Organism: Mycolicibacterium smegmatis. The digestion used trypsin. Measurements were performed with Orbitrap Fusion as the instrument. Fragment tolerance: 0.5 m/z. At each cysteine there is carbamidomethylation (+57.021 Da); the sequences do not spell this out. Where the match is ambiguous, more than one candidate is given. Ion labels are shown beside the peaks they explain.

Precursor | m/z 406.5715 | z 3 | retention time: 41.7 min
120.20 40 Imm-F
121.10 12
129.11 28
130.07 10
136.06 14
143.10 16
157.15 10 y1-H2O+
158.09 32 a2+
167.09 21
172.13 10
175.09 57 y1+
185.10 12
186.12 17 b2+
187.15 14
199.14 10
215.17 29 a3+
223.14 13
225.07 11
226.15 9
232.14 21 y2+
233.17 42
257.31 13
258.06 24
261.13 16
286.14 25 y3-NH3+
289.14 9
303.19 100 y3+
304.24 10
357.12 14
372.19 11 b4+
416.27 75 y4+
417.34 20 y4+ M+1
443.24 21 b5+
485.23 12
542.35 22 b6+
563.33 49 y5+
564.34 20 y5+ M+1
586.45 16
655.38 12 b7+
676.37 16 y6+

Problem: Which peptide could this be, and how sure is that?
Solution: GKGEAVLFIAGR
Reliability: high, 99%
Close rivals: none

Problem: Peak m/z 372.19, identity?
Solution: At m/z 372.19: b4+, corresponding to the first 4 residues (GKGE), charge 1+.

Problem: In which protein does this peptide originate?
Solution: Hydrolase, alpha/beta fold family protein (MSMEG_1108, A0QRG4), residues 29 to 40; the same sequence is also encoded elsewhere (other genes: 1).